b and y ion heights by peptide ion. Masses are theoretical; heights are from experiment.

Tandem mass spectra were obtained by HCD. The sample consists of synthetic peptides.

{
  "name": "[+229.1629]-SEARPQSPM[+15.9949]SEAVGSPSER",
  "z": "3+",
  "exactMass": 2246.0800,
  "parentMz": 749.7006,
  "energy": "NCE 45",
  "ms2": [[175.1190, 100, "y1"], [304.1616, 10, "y2"], [317.2022, 20, "b1"], [337.1952, 23, "b4++"], [385.7216, 3, "b5++"], [391.1936, 4, "y3"], [446.2448, 51, "b2"], [449.7508, 10, "b6++"], [488.2463, 42, "y4"], [493.2668, 10, "b7++"], [517.2819, 28, "b3"], [541.7932, 2, "b8++"], [575.2784, 9, "y5"], [632.2998, 47, "y6"], [673.3831, 9, "b4"], [723.3483, 15, "b11++"], [731.3682, 30, "y7"], [758.8668, 7, "b12++"], [770.4358, 4, "b5"], [802.4053, 51, "y8"], [880.4277, 3, "b15++"], [898.4944, 6, "b6"], [931.4479, 36, "y9"], [1018.4800, 41, "y10"]]
}

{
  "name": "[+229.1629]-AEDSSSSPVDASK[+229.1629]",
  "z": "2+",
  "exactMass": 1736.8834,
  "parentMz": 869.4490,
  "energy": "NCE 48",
  "ms2": [[301.2073, 65, "b1"], [376.2757, 39, "y1"], [430.2499, 41, "b2"], [463.3078, 28, "y2"], [534.3448, 48, "y3"], [545.2769, 100, "b3"], [632.3089, 23, "b4"], [649.3718, 14, "y4"], [719.3409, 18, "b5"], [748.4402, 1, "y5"], [806.3729, 15, "b6"], [845.4930, 10, "y6"], [893.4050, 10, "b7"], [932.5250, 3, "y7"], [1089.5261, 2, "b9"], [1193.6211, 1, "y10"], [1204.5531, 5, "b10"]]
}

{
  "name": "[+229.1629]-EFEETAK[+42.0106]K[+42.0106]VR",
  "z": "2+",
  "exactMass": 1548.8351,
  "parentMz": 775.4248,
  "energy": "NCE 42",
  "ms2": [[175.1190, 100, "y1"], [274.1874, 19, "y2"], [359.2128, 86, "b1"], [444.2929, 14, "y3"], [506.2812, 26, "b2"], [614.3984, 8, "y4"], [635.3238, 37, "b3"], [685.4355, 8, "y5"], [764.3664, 35, "b4"], [786.4832, 18, "y6"], [865.4141, 23, "b5"], [915.5258, 9, "y7"], [936.4512, 13, "b6"], [1106.5568, 8, "b7"], [1191.6368, 4, "y9"]]
}

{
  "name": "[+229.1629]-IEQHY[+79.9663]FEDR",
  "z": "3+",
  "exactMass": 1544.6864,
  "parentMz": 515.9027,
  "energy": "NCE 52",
  "ms2": [[175.1190, 85, "y1"], [290.1459, 38, "y2"], [343.2543, 71, "b1"], [369.2108, 3, "b4++"], [419.1885, 9, "y3"], [472.2969, 100, "b2"], [490.7256, 1, "b5++"], [566.2569, 17, "y4"], [600.3555, 37, "b3"], [737.4144, 2, "b4"], [809.2866, 7, "y5"]]
}

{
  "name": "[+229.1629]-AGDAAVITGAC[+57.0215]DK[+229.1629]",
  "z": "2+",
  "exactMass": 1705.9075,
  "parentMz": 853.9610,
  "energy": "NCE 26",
  "ms2": [[301.2073, 12, "b1"], [358.2288, 3, "b2"], [376.2757, 74, "y1"], [473.2557, 100, "b3"], [491.3027, 7, "y2"], [544.2928, 18, "b4"], [615.3300, 30, "b5"], [651.3333, 12, "y3"], [714.3984, 54, "b6"], [722.3704, 7, "y4"], [779.3919, 29, "y5"], [827.4824, 43, "b7"], [880.4396, 52, "y6"], [928.5301, 19, "b8"], [985.5516, 6, "b9"], [993.5236, 43, "y7"], [1056.5887, 10, "b10"], [1092.5920, 18, "y8"], [1163.6292, 13, "y9"], [1216.6194, 4, "b11"], [1234.6663, 66, "y10"], [1331.6462, 48, "b12"], [1349.6932, 9, "y11"], [1406.7147, 9, "y12"]]
}

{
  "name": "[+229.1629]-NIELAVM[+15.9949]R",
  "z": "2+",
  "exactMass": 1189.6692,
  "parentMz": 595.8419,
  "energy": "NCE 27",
  "ms2": [[175.1190, 84, "y1"], [322.1544, 8, "y2"], [344.2131, 49, "b1"], [457.2972, 36, "b2"], [492.2599, 12, "y4"], [586.3398, 87, "b3"], [605.3439, 51, "y5"], [699.4238, 35, "b4"], [734.3865, 31, "y6"], [770.4610, 95, "b5"], [847.4706, 28, "y7"], [869.5294, 100, "b6"], [1016.5648, 46, "b7"]]
}

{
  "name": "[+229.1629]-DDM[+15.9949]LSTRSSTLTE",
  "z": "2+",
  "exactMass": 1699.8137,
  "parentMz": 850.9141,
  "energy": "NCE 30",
  "ms2": [[148.0604, 5, "y1"], [249.1081, 27, "y2"], [345.1971, 53, "b1"], [362.1922, 3, "y3"], [460.2241, 100, "b2"], [532.7658, 12, "b7++"], [576.2819, 3, "b8++"], [607.2595, 7, "b3"], [619.7979, 3, "b9++"], [670.3217, 12, "b10++"], [720.3436, 8, "b4"], [726.8637, 23, "b11++"], [777.3876, 45, "b12++"], [793.4050, 7, "y7"], [807.3756, 8, "b5"], [894.4527, 9, "y8"], [908.4233, 3, "b6"], [981.4847, 10, "y9"], [1094.5688, 13, "y10"], [1241.6042, 15, "y11"], [1356.6311, 6, "y12"]]
}

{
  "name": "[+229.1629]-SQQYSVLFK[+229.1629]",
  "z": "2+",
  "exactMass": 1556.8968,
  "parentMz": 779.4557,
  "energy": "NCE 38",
  "ms2": [[317.2022, 65, "b1"], [376.2757, 100, "y1"], [445.2608, 65, "b2"], [523.3442, 82, "y2"], [573.3194, 83, "b3"], [636.4282, 80, "y3"], [735.4966, 24, "y4"], [736.3827, 51, "b4"], [822.5287, 41, "y5"], [823.4147, 68, "b5"], [922.4832, 54, "b6"], [985.5920, 25, "y6"], [1035.5673, 41, "b7"], [1113.6505, 10, "y7"], [1182.6356, 12, "b8"], [1241.7091, 4, "y8"]]
}

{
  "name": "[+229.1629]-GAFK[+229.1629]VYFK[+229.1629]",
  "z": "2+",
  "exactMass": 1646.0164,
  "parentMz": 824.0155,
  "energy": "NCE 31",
  "ms2": [[287.1917, 21, "b1"], [358.2288, 35, "b2"], [376.2757, 89, "y1"], [431.7812, 8, "b4++"], [481.3154, 8, "b5++"], [505.2972, 26, "b3"], [523.3442, 63, "y2"], [562.8470, 26, "b6++"], [571.8705, 13, "y5++"], [636.3813, 27, "b7++"], [645.4047, 39, "y6++"], [680.9233, 23, "y7++"], [686.4075, 100, "y3"], [785.4759, 59, "y4"], [862.5551, 87, "b4"], [961.6235, 78, "b5"], [1124.6869, 56, "b6"], [1142.7338, 27, "y5"], [1271.7552, 38, "b7"], [1289.8022, 46, "y6"]]
}

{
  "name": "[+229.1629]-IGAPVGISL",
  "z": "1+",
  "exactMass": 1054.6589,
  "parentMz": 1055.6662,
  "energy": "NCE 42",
  "ms2": [[132.1019, 1, "y1"], [219.1339, 8, "y2"], [343.2543, 39, "b1"], [400.2757, 100, "b2"], [471.3128, 63, "b3"], [568.3656, 9, "b4"], [667.4340, 8, "b5"], [724.4555, 9, "b6"]]
}